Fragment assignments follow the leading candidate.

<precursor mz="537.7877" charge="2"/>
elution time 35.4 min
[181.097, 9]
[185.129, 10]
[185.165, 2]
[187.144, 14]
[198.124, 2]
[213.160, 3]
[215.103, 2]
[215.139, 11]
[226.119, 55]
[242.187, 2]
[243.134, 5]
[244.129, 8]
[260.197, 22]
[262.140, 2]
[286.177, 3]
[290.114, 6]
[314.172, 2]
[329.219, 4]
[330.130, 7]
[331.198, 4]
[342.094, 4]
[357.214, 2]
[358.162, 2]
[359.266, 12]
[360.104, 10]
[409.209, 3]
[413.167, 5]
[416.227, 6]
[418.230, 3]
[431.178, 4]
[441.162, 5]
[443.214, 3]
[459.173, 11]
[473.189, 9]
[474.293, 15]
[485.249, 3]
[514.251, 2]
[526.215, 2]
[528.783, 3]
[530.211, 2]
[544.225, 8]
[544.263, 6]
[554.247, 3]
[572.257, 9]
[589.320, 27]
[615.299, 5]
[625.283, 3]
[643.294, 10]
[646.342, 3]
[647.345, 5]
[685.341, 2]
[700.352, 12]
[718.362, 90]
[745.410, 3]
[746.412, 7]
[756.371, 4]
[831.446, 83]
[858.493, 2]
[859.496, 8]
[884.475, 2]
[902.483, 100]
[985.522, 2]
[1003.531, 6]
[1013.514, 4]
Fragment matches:
internal-AL: 185.129
internal-VL-CO: 185.165
internal-VL: 213.160
internal-DV: 215.103
internal-LE-CO: 215.139
b3-H2O: 226.119
y2-H2O: 242.187
internal-LE: 243.134
b3: 244.129
y2: 260.197
internal-TAL: 286.177
internal-ALE: 314.172
a4: 329.219
internal-DDV: 330.130
internal-EDD-H2O: 342.094
b4: 357.214
internal-LED: 358.162
y3: 359.266
internal-EDD: 360.104
y7^2: 416.227
internal-DDVL: 443.214
internal-EDDV: 459.173
internal-LEDD: 473.189
y4: 474.293
prec-H2O^2: 528.783
y5: 589.320
y6-H2O: 700.352
y6: 718.362
y7: 831.446
y8-H2O: 884.475
y8: 902.483
y9-H2O: 985.522
y9: 1003.531
Rank 1: ATALEDDVLK, probability 99%
PTMs: none
Molecular formula: C46H79N11O18
Theoretical neutral mass: 1073.5605 Da
Bonds covered: 8 of 9
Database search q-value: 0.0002
Taxon: Chlorobaculum tepidum
Neutral mass: 1073.561 Da

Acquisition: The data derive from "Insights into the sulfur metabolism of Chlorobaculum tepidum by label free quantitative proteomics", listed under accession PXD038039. The sample derives from Chlorobaculum tepidum TLS. Sample details: material: extracellular sulfur globules; time: 20 hours post incubation. Enzymatic digestion was performed using trypsin. Tandem mass spectra were obtained by HCD.